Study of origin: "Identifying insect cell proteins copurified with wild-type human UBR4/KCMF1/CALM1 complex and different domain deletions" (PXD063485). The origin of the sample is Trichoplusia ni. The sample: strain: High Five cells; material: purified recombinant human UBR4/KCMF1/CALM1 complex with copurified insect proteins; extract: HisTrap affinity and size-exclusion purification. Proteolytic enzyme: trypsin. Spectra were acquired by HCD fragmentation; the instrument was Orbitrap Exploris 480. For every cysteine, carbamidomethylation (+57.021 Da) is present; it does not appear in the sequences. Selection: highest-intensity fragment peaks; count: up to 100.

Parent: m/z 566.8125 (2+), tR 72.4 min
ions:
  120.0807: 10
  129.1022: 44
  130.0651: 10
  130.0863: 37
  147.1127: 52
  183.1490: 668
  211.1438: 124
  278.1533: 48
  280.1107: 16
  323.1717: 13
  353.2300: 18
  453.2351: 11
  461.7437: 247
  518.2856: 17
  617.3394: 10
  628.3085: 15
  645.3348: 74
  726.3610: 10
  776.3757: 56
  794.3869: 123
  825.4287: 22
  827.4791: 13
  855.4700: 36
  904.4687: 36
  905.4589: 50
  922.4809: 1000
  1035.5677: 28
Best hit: PIPVRYEMK, high
Modifications: none | Molecular formula: C52H85N13O13S | Theoretical neutral mass: 1131.6111 Da | Cleavages seen: 6 of 8 | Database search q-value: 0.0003 | From protein: Digestive cysteine proteinase 2 (LOC113494464, A0A7E5VJZ2) | Residues: 169-177 | Observed mass: 1131.610 Da | Peptide ends: one end was not made by the enzyme
Fragment matches: y1+ at 147.1127, y2+ at 278.1533, y5+ at 726.3610, y6+ at 825.4287, y7+ at 922.4809, y7++ at 461.7437, y8+ at 1035.5677, y8++ at 518.2856, b2+ at 211.1438, b7+ at 855.4700, y1-H2O+ at 129.1022, y1-NH3+ at 130.0863, y7-H2O+ at 904.4687, y7-NH3+ at 905.4589, y7-NH3++ at 453.2351, a2+ at 183.1490, a7+ at 827.4791, int. PVR at 353.2300, int. PVRYE at 645.3348, int. PVRYEM at 776.3757